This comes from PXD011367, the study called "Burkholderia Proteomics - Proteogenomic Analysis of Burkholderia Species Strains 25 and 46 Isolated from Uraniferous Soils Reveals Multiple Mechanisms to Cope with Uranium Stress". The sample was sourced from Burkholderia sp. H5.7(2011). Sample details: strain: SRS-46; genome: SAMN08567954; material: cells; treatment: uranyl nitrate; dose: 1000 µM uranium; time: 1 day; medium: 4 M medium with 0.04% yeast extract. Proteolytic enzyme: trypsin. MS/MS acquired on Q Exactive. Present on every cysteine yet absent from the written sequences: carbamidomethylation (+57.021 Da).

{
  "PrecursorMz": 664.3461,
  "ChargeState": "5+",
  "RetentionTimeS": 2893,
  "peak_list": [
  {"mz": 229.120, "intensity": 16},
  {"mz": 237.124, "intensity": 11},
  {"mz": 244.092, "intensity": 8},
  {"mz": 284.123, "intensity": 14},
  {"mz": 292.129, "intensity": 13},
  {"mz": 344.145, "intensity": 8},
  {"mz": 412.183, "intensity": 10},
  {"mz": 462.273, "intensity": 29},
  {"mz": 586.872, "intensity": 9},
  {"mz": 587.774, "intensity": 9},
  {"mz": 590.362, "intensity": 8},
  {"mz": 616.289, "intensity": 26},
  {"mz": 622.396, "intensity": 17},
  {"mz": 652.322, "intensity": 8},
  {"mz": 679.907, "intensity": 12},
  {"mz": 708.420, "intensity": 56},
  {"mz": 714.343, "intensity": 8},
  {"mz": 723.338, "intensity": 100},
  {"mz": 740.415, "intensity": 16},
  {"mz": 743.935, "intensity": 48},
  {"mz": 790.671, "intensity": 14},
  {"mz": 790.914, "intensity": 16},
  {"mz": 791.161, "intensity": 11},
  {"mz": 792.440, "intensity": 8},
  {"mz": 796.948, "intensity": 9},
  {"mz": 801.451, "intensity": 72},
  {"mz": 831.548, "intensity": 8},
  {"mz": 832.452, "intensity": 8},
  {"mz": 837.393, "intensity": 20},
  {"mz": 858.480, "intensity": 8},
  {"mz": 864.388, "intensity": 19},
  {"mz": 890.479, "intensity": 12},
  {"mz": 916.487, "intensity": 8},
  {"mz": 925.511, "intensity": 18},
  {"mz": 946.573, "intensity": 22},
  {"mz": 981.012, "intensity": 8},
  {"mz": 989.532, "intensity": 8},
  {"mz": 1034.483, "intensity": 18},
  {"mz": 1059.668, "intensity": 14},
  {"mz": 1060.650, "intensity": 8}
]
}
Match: SAPDAQGLSYRDAGVDIDAGDALIDKIKPFAK
Reliability: 0.90
Close rivals: none close
Modifications: none
Molecular formula: C146H233N39O49
Mass error: +0.1 ppm
Intensity explained: 62%
Observed mass: 3316.694 Da
Order not fixed by the main ion series: S1-I17, K26-I27, P29-K32
Annotated peaks: 462.273 = y4, 590.362 = y5, 831.548 = y7, 946.573 = y8, 1059.668 = y9, 586.872 = y10^2, 622.396 = y11^2, 679.907 = y12^2, 708.420 = y13^2, 743.935 = y14^2, 801.451 = y15^2, 792.440 = y15-H2O^2, 723.338 = b8-NH3, 229.120 = int. DI, 244.092 = int. DAG, 284.123 = int. APD, 344.145 = int. DID, 412.183 = int. PDAQ